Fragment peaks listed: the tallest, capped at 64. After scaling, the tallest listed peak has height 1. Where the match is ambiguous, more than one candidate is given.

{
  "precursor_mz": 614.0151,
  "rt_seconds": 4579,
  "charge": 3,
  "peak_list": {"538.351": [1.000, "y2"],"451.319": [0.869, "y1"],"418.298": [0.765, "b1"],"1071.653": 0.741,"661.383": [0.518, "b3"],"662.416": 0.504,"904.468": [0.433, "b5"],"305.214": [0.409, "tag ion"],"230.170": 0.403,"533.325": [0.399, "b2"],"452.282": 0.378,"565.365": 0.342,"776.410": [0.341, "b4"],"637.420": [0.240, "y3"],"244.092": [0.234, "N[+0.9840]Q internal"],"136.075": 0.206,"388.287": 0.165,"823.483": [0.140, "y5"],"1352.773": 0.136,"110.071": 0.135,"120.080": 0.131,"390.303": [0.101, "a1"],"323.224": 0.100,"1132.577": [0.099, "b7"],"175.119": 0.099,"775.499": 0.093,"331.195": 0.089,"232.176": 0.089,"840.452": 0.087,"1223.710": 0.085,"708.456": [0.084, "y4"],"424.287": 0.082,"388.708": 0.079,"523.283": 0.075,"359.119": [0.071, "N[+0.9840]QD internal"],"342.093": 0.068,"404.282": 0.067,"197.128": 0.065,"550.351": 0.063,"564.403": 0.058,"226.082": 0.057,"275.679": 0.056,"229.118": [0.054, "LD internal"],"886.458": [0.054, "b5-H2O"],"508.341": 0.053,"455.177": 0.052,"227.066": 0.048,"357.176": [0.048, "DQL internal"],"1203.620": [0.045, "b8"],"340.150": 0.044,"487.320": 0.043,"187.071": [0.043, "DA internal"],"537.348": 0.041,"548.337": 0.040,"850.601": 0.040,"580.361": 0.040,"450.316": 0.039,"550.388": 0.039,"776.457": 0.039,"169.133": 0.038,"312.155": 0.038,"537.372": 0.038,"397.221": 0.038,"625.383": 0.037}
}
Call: [+304.2071]-LN[+0.9840]QDQLDAVSK[+304.2071]
Probability correct: 99%
Modified residues: a TMTpro tag on the N-terminus, deamidation on N2 and a TMTpro tag on K11; Formula: C67[13C]14H136N16[15N]4O27; Precursor mass error: -0.0 ppm; Matched intensity: 54%; Source protein: Caprin-1 (Caprin1, Q60865); Protein positions: 86-96; Organism: Mus musculus; Observed mass: 1839.023 Da

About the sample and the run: Organism: Mus musculus. The study asks whether the phosphatases Phlpp1 and Phlpp2 regulate endochondral ossification and how their loss changes chondrocyte signaling. Chondrocytes from wild type, Phlpp1-/-, Phlpp2-/- and Phlpp1/2 double knockout mice were profiled by TMTpro-multiplexed total and phospho-proteomics, alongside transcriptomics. Sample details: material: chondrocytes; extract: total protein (unenriched); fraction: 10. Protein cleavage by trypsin. Source instrument: Orbitrap Fusion Lumos.